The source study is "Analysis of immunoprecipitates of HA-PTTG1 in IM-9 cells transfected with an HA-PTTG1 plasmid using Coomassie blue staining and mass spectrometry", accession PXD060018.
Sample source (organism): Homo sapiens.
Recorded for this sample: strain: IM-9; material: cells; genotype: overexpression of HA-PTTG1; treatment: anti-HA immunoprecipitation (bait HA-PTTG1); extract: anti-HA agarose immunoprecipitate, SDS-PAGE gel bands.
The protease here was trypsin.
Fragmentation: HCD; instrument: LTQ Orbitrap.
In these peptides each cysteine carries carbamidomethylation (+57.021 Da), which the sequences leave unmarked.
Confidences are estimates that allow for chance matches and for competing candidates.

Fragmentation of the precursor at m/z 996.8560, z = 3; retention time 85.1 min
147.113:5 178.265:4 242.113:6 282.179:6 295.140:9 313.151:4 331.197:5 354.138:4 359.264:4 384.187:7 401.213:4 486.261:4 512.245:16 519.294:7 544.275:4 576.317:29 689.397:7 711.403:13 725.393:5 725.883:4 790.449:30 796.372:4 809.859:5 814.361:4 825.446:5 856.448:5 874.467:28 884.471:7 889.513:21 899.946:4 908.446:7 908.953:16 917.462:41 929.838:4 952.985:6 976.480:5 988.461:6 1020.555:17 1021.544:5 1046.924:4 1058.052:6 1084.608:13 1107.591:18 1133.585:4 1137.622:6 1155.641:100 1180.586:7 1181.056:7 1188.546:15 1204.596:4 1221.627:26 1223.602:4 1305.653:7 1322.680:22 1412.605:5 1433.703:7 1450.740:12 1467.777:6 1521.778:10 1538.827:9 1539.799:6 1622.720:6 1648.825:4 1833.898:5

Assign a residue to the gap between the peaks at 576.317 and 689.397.
It works out to 113.080, which fits leucine or isoleucine (L/I) (residue mass 113.084).

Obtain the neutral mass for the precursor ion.
The expression (m/z − 1.00728) × 3 evaluates to 2987.546 Da.

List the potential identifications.
KTTPPSVYPLAPGSAAQTNSMVTLGCLVK
Confidence: very strong, 99%

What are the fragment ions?
147.113 = y1+ | 242.113 = int PGS | 282.179 = int PLA | 313.151 = int APGS | 331.197 = b3+ | 359.264 = y3+ | 384.187 = int PGSAA | 486.261 = b9++ | 512.245 = int PGSAAQ | 519.294 = y4+ | 544.275 = int PPSVY | 576.317 = y5+ | 689.397 = y6+ | 711.403 = b7+ | 725.393 = b15-H2O++ | 725.883 = y13++ | 790.449 = y7+ | 856.448 = b8-H2O+ | 874.467 = b8+ | 884.471 = b18++ | 889.513 = y8+ | 908.446 = y18-H2O++ | 908.953 = y18-NH3++ | 917.462 = y18++ | 952.985 = y19++ | 976.480 = b20-NH3++ | 1020.555 = y9+ | 1058.052 = y21++ | 1084.608 = b10+ | 1107.591 = y10+ | 1137.622 = b11-H2O+ | 1155.641 = b11+ | 1180.586 = y23-NH3++ | 1204.596 = y11-NH3+ | 1221.627 = y11+ | 1305.653 = y12-NH3+ | 1322.680 = y12+ | 1433.703 = y13-NH3+ | 1450.740 = y13+ | 1467.777 = b15+ | 1521.778 = y14+ | 1538.827 = b16+ | 1833.898 = y18+

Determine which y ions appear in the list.
y1, y3, y4, y5, y6, y7, y8, y9, y10, y11, y12, y13, y14, y18, y19 and y21.

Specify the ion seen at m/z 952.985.
Ion y19++ is the peak at m/z 952.985: the last 19 residues (APGSAAQTNSMVTLGCLVK), charge 2+.

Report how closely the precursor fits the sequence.
m/z calculated: 996.8559. Resulting error: +0.1 ppm.

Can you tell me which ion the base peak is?
m/z 1155.641 is due to b11+, that is, the first 11 residues (KTTPPSVYPLA), charge 1+.